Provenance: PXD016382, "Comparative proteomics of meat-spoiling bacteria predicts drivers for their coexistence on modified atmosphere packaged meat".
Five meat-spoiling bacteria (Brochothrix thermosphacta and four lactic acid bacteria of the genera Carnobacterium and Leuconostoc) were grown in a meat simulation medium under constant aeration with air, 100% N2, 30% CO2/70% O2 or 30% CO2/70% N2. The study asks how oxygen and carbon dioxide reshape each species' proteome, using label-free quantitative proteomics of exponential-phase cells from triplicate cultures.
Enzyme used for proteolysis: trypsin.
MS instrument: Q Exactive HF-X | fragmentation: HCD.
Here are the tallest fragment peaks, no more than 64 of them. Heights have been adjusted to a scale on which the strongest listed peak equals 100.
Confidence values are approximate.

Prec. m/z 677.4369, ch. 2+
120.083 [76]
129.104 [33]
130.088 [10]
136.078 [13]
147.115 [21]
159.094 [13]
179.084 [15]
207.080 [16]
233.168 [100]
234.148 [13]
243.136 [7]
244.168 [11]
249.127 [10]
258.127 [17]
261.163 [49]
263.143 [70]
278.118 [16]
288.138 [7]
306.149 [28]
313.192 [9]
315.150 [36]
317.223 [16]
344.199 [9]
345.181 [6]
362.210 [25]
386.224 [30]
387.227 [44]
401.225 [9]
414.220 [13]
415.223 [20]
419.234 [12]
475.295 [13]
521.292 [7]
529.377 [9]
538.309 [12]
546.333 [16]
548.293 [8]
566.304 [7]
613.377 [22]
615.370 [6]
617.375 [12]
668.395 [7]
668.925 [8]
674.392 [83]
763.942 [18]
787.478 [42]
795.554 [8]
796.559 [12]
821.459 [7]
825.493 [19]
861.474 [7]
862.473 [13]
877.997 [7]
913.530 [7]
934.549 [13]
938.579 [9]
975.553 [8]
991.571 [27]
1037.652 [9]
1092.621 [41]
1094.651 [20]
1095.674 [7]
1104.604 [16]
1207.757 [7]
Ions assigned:
mz,ion
129.104,y1-H2O
130.088,y1-NH3
147.115,y1
317.223,y3
529.377,y5
668.925,parent-NH3(2+)
825.493,b7
938.579,b8
1037.652,b9
1207.757,b11
Top candidate: RVLEVLDLVGLK, probability 90%
Molecular formula: C62H112N16O17; Precursor mass error: +14.8 ppm; Cleavages seen: 4 of 11; Measured neutral mass: 1352.859 Da; Stretches of unproven order: R1-D7, G10-L11
Likely also present: LFTGFIGAALQSK, charge 2, m/z 676.89; its peaks: y2 234.148, b2 261.163, b3 362.210, b4 419.234, y4 475.295, y5 546.333, b5 566.304, y7 674.392, y8 787.478, y9 934.549, b10 991.571, y11 1092.621